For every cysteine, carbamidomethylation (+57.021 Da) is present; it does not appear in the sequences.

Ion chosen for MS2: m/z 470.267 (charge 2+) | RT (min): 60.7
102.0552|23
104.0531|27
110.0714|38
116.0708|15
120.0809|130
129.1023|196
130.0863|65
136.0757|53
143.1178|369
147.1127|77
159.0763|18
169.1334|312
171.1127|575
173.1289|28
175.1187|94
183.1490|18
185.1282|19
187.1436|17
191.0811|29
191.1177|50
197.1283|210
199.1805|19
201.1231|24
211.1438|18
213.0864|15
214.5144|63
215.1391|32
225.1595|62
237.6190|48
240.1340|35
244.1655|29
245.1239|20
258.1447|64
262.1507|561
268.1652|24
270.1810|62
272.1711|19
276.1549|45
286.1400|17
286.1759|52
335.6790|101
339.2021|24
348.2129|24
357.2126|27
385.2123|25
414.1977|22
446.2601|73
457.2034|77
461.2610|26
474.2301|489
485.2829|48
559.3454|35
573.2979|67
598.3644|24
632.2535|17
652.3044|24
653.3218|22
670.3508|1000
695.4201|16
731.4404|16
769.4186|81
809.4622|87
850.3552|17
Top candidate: AVVPVPDSR (0.99)
Elemental formula: C41H70N12O13; Bonds covered: 6 of 8; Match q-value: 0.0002; Precursor neutral mass: 938.519 Da; Residues whose order the peaks leave open: A1-V2, P6-D7
Peak annotations:
175.1187	y1
262.1507	y2
474.2301	y4
237.6190	y4++
573.2979	y5
670.3508	y6
335.6790	y6++
769.4186	y7
385.2123	y7++
171.1127	b2
270.1810	b3
245.1239	y2-NH3
457.2034	y4-NH3
653.3218	y6-NH3
143.1178	a2
461.2610	precursor-H2O++
169.1334	internal VP-CO
197.1283	internal VP
213.0864	internal PD

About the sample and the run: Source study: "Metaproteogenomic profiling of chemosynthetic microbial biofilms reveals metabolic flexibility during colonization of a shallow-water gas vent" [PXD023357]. Experimental condition: organism: microbial mat metagenome (Epsilon- and Gammaproteobacteria); material: filamentous microbial biofilm; setting: shallow-water marine gas vent, about 3 m depth; extract: total protein, Laemmli buffer and urea, in-gel trypsin digest; method: label-free nanoLC-MS/MS, C18, Q Exactive HF, data-dependent acquisition. Cleaved with trypsin.